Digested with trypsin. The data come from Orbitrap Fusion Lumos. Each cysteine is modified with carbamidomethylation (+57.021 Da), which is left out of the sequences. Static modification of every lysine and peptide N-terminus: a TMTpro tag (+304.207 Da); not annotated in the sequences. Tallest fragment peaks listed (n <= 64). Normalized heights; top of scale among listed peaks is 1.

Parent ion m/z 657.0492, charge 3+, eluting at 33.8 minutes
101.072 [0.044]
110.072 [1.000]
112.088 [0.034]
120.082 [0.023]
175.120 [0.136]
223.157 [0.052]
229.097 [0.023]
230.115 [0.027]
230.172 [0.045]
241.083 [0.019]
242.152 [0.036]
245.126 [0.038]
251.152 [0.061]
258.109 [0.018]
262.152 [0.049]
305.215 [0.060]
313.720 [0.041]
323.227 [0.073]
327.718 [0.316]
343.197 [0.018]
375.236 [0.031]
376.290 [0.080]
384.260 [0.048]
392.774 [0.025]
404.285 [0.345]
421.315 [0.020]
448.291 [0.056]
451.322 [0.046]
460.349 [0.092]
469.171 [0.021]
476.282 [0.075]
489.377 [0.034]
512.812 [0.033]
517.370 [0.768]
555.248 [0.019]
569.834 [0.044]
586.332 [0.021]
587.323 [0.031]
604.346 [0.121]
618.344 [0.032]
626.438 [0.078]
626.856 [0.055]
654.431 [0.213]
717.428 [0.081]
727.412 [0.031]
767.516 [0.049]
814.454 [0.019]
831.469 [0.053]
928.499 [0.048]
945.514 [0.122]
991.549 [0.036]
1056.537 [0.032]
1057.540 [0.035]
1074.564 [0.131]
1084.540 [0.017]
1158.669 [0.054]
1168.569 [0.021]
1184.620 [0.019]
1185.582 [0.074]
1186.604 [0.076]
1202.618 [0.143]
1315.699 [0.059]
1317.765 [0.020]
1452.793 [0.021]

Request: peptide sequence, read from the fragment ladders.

The precursor, m/z 657.0492 with charge state 3+, has neutral mass 1968.126 Da.

Take water plus a proton (19.018) as the start and read the y series from the C-terminus:
y1 175.120: +156.102 = R
y2 262.152: +87.032 = S
y3 375.236: +113.084 = L/I
y4 476.282: +101.046 = T
y5 604.346: +128.064 = Q
y6 717.428: +113.082 = L/I
y7 831.469: +114.041 = N
y8 945.514: +114.045 = N
y9 1074.564: +129.050 = E
y10 1202.618: +128.054 = Q
y11 1315.699: +113.081 = L/I
From the end of the y ladder to the whole peptide (MH+): 653.43 = residues not identified by this step

b fragments, read from the N-terminus, starting with one proton (1.007):
b1 404.285: +403.278 = V with the terminal +304.21
b2 517.370: +113.085 = L/I
b3 654.431: +137.061 = H
b4 767.516: +113.085 = L/I

Matched to VLHLQENNIQTISR, 1968.108 Da calc. Telling L from I takes more than these masses.

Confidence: 99%
Marked peaks: imm(Q) at 101.07, imm(H) at 110.07, imm(R-NH3) at 112.09, y1 at 175.12, int. LH-CO at 223.16, int. NN at 229.10, int. QT at 230.12, int. LQ at 242.15, y2-NH3 at 245.13, int. LH at 251.15, int. QE at 258.11, y2 at 262.15, whole tag at 305.22, b3++ at 327.72, int. IQT at 343.20, y3 at 375.24, a1 at 376.29, b4++ at 384.26, b1 at 404.29, b5++ at 448.29, y4 at 476.28, a2 at 489.38, b6++ at 512.81, b2 at 517.37, b7++ at 569.83, y5-H2O at 586.33, y5-NH3 at 587.32, y5 at 604.35, b8-NH3++ at 618.34, a3 at 626.44, b8++ at 626.86, b3 at 654.43, y6 at 717.43, b4 at 767.52, y7-NH3 at 814.45, y7 at 831.47, y8-NH3 at 928.50, y8 at 945.51, y9-H2O at 1056.54, y9-NH3 at 1057.54, y9 at 1074.56, y10-H2O at 1184.62, y10-NH3 at 1185.58, y10 at 1202.62, y11 at 1315.70